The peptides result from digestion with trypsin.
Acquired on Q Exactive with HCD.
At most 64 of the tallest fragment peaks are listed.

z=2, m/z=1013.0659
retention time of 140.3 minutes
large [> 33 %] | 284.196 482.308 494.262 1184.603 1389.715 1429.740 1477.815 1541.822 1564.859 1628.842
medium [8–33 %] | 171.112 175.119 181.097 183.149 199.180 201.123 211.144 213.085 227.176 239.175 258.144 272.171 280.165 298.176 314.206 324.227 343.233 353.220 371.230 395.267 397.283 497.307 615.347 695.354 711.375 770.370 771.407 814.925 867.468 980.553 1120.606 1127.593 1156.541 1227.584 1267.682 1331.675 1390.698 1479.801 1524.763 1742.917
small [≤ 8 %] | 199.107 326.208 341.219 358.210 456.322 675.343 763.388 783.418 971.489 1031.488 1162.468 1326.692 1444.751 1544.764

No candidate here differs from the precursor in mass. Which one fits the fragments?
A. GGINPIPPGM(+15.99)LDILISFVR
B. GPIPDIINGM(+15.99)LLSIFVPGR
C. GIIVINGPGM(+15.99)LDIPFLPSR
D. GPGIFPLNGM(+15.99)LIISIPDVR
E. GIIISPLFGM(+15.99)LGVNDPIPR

Best fit: E

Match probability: 99%
Marked peaks:
* 175.119 = y1
* 272.171 = y2
* 482.308 = y4
* 711.375 = y6
* 867.468 = y8
* 980.553 = y9
* 1127.593 = y10
* 1184.603 = y11
* 1331.675 = y12
* 1444.751 = y13
* 1541.822 = y14
* 771.407 = y14(2+)
* 1628.842 = y15
* 814.925 = y15(2+)
* 171.112 = b2
* 284.196 = b3
* 397.283 = b4
* 1120.606 = y11-CH4SO
* 1267.682 = y12-CH4SO
* 1477.815 = y14-CH4SO
* 183.149 = int. PL-CO
* 199.180 = int. II-CO
* 201.123 = int. IS
* 211.144 = int. PL
* 213.085 = int. DP
* 227.176 = int. II
* 280.165 = int. ISP-H2O
* 298.176 = int. ISP
* 314.206 = int. IIS
* 358.210 = int. PLF
Likely interfering peptide: IVAGVGVPQLTAIMEAASAAR [z=2] - b4 341.219, b6 497.307, y7 675.343, y14 1429.740